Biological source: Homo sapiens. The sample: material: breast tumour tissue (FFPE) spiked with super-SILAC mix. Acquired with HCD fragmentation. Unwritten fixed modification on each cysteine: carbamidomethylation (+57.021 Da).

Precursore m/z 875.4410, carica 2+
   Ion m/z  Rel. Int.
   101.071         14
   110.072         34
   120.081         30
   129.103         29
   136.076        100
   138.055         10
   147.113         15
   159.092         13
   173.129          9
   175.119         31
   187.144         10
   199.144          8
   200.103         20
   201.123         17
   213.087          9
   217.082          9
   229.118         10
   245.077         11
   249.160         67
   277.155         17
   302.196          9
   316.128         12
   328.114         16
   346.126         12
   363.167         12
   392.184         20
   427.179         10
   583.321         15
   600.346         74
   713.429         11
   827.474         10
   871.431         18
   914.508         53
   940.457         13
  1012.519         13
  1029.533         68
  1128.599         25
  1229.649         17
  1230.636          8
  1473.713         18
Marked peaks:
136.076: imm. Y
600.346: y5
1029.533: y9
249.160: a2
914.508: y8
175.119: y1
1128.599: y10
392.184: b3
1473.713: y13
1229.649: y11
277.155: b2
201.123: int(TV)
328.114: int(DET-H2O)
583.321: y5-NH3
346.126: int(DET)
713.429: y6
245.077: int(DE)
229.118: int(ID)
827.474: y7
217.082: int(DE-CO)
173.129: int(TV-CO)
Ranked matches:
#1 YIDETVN[Deamidated]SNIPTNLR (99%)
Elemental formula: C75H120N20O28; Monoisotopic mass: 1748.8581 Da; Error: +5.3 ppm; Bond coverage: 10 of 14